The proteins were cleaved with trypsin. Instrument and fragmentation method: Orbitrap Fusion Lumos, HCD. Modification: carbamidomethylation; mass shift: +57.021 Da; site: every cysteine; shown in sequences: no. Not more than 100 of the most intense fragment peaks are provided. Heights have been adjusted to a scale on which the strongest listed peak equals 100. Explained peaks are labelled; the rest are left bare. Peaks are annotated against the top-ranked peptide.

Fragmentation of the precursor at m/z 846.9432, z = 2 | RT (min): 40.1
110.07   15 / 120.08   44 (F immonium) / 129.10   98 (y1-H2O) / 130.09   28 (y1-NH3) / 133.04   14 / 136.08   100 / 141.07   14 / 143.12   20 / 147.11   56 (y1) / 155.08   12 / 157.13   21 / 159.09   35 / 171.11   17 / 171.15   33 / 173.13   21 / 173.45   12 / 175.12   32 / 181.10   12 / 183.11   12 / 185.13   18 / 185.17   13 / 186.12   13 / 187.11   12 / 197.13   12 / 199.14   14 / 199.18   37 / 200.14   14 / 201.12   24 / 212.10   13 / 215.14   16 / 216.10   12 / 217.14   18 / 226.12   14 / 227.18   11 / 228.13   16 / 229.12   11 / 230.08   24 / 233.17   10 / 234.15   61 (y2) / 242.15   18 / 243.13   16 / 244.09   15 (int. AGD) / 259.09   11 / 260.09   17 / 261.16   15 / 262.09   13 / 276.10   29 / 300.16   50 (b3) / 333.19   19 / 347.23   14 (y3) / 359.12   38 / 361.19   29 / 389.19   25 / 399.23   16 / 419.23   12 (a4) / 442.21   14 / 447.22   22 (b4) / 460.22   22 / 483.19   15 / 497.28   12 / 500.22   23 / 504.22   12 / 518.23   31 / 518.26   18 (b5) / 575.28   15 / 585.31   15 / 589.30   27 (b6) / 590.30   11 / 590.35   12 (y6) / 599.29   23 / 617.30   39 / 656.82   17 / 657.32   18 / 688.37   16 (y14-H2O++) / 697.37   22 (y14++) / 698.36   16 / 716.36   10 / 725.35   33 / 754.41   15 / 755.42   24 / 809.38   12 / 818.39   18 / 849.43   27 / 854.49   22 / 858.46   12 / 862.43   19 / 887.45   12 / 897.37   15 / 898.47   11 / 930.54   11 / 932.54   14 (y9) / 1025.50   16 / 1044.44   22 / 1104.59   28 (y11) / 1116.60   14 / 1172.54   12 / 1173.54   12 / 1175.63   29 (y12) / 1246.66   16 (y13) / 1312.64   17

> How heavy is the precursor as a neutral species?
By the relation M = (m/z − 1.00728) × 2, M is 1691.872 Da.

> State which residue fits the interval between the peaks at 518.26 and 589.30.
With a residue mass of 71.04, alanine (A) matches the gap of 71.04.

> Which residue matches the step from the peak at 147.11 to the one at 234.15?
Gap 87.04: serine (S), residue mass 87.03.

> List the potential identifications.
ADIFAAGDKVDATAISK
Chance of being right: 98%

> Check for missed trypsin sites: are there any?
1 (after K9).